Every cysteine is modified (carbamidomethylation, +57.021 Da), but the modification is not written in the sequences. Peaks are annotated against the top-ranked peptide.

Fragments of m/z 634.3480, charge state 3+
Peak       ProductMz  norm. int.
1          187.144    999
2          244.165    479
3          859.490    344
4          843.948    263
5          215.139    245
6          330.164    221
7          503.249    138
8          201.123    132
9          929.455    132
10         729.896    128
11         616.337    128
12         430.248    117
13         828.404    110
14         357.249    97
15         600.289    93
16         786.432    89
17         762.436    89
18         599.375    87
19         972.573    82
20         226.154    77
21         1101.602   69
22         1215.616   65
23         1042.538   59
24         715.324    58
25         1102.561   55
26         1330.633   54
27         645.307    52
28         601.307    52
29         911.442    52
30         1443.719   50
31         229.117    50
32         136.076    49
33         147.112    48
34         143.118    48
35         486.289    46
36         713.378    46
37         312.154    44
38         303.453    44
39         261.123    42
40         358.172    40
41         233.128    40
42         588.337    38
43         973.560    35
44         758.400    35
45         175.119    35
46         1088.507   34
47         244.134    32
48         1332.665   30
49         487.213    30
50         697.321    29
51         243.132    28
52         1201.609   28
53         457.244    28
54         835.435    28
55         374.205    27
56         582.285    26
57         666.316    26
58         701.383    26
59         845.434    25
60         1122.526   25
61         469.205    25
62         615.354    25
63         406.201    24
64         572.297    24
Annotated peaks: imm Y at 136.076, y1 at 147.112, a2 at 187.144, internal LD-CO at 201.123, b2 at 215.139, y2-H2O at 226.154, internal LD at 229.117, internal PY-CO at 233.128, internal EL at 243.132, y2 at 244.165, internal PY at 261.123, b3-H2O at 312.154, b3 at 330.164, y3 at 357.249, internal GGDK at 358.172, internal LPY at 374.205, y7^2 at 430.248, y4 at 486.289, internal ELPY at 503.249, y5 at 599.375, y10^2 at 615.354, internal PYLEL at 616.337, y12^2 at 701.383, y13^2 at 729.896, y6 at 762.436, y14^2 at 786.432, y15-NH3^2 at 835.435, y15^2 at 843.948, y7 at 859.490, b9-H2O at 911.442, b9 at 929.455, y8 at 972.573, b10 at 1042.538
Candidate: TLDIGGDKELPYLELPK (confidence 99%)
Formula: C87H141N19O28 | Theoretical neutral mass: 1900.0193 Da | Precursor mass error: +1.5 ppm | Intensity explained: 77% | Backbone bonds with an ion: 13 of 16 | Protein: Phosphoenolpyruvate-protein phosphotransferase (BATR1942_04720, A0ABM5LVL8) | Organism: Bacillus atrophaeus | Neutral mass: 1900.022 Da | Residues the ladder does not order: T1-L2, G6-D7, K8-E9

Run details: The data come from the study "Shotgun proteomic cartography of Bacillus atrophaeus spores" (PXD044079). Biological source: Bacillus atrophaeus ATCC 9372. Conditions of this sample: strain: ATCC 9372; material: spores; extract: SDS-PAGE single band, trypsin digest. enzyme=trypsin. The measurements were made on Q Exactive HF.